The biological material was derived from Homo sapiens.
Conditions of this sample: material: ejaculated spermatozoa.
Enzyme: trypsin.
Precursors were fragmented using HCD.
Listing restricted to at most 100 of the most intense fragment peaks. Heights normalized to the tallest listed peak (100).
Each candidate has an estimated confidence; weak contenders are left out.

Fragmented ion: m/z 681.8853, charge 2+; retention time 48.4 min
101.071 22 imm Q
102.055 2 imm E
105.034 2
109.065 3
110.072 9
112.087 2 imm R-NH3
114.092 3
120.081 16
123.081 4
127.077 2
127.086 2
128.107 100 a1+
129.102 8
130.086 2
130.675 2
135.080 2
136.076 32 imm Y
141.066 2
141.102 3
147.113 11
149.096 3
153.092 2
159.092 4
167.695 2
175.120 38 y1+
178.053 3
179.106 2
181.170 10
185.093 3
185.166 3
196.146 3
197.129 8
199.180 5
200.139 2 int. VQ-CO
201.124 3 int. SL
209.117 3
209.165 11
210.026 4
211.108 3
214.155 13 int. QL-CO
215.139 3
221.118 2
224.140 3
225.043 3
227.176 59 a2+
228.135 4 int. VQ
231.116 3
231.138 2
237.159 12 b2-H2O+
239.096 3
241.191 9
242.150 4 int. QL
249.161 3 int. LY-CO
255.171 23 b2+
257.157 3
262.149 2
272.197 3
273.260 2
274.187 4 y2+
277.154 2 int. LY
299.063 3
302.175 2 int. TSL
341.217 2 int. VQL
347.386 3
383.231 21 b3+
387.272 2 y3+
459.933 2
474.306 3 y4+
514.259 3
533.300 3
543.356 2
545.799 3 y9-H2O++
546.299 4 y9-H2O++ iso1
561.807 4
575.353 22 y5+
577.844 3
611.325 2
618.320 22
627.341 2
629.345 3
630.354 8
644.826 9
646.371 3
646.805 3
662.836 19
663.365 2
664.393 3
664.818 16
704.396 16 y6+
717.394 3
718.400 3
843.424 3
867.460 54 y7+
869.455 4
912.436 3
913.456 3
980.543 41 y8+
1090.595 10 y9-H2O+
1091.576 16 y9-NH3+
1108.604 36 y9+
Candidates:
  (+42.01)-LVQLYETSLVR, 99%
Calculated monoisotopic mass: 1361.7555 Da; Share of listed intensity explained: 65%; Backbone bonds with an ion: 9 of 10; Source protein: Dynein axonemal heavy chain 8 (DNAH8, Q96JB1); Residues: 2111-2121; Taxon: Homo sapiens; Precursor neutral mass: 1361.756 Da